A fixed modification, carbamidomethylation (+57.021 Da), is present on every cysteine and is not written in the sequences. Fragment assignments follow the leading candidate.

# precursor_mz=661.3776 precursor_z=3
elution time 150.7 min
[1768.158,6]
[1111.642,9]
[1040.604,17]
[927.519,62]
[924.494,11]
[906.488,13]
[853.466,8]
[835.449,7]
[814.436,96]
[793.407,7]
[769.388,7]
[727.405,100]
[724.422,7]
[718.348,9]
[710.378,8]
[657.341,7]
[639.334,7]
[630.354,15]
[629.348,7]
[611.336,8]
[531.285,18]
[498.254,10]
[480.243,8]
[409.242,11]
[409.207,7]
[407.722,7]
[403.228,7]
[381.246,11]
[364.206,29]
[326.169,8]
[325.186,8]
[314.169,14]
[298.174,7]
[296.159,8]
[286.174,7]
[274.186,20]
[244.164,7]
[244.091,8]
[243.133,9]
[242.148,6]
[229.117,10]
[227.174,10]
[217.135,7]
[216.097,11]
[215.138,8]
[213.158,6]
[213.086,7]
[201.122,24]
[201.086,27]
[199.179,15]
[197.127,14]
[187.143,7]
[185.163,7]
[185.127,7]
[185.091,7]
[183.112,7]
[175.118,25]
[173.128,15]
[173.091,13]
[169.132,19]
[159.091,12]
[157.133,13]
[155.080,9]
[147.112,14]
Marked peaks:
- 175.118: y1
- 274.186: y2
- 403.228: y3
- 531.285: y4
- 630.354: y5
- 727.405: y6
- 364.206: y6(2+)
- 814.436: y7
- 407.722: y7(2+)
- 927.519: y8
- 1040.604: y9
- 1111.642: y10
- 201.086: b2
- 314.169: b3
- 657.341: b6
- 710.378: y6-NH3
- 296.159: b3-H2O
- 409.242: b4-H2O
- 639.334: b6-H2O
- 853.466: b8-H2O
- 924.494: b9-H2O
- 173.091: a2
- 286.174: a3
- 629.348: a6
- 157.133: internal AL-CO
- 169.132: internal PV-CO
- 173.128: internal LS-CO
- 183.112: internal LS-H2O
- 185.091: internal SP
- 185.127: internal AL
- 187.143: internal TL-CO
- 197.127: internal PV
- 199.179: internal LI-CO
- 201.122: internal LS
- 215.138: internal TL
- 227.174: internal LI
- 229.117: internal EV
- 243.133: internal IE
- 298.174: internal LSP
- 325.186: internal PVQ
Interpretation: EALIETLTAILSPVQEVR (0.99)
PTMs: none; Chemical formula: C88H152N22O29; From protein: Importin 9 (IPO9, A0A671XL07); Protein positions: 40-57; Order taken from the database: E1-A2, I4-T6, L7-T8

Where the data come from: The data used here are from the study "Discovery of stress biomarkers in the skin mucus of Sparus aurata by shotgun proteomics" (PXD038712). Source species: Sparus aurata. Proteolytic enzyme: trypsin. Measurements were performed with Q Exactive as the instrument.